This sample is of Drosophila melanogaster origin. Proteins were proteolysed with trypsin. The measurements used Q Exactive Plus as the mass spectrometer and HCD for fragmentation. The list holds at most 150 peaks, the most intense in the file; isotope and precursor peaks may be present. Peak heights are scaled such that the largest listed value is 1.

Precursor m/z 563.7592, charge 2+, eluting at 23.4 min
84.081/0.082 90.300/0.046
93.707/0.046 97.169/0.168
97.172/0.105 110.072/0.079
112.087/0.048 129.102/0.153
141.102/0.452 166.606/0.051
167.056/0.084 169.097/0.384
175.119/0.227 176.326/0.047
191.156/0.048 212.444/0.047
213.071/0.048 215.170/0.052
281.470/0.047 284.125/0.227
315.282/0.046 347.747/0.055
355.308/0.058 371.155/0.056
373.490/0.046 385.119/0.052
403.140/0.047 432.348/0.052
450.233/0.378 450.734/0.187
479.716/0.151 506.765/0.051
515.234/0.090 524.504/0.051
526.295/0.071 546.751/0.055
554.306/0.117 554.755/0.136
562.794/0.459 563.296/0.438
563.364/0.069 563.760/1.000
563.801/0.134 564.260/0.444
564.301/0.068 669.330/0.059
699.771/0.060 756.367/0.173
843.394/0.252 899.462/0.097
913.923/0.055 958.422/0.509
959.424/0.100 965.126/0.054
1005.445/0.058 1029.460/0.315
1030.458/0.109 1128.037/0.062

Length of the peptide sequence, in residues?
It has 10 residues.

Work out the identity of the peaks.
H immonium at 110.072, R-NH3 immonium at 112.087, a2 at 141.102, b2 at 169.097, y1 at 175.119, b3 at 284.125, b4 at 371.155, y8²⁺ at 479.716, y9²⁺ at 515.234, y4 at 554.306, prec-H2O²⁺ at 554.755, prec²⁺ at 563.760, prec²⁺+i at 564.260, y5 at 669.330, y6 at 756.367, y7 at 843.394, y8 at 958.422, y8+i at 959.424, y9 at 1029.460, y9+i at 1030.458

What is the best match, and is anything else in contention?
PADSSDELHR
Confidence: 99%
Alternatives: none

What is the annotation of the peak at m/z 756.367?
The ion observed at m/z 756.367 is y6. It represents the last 6 residues (SDELHR), charge 1+.

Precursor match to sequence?
Calculation gives m/z 563.7598, hence an error of -1.1 ppm.

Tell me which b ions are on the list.
b2, b3 and b4.

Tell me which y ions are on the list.
y1, y4, y5, y6, y7, y8 and y9.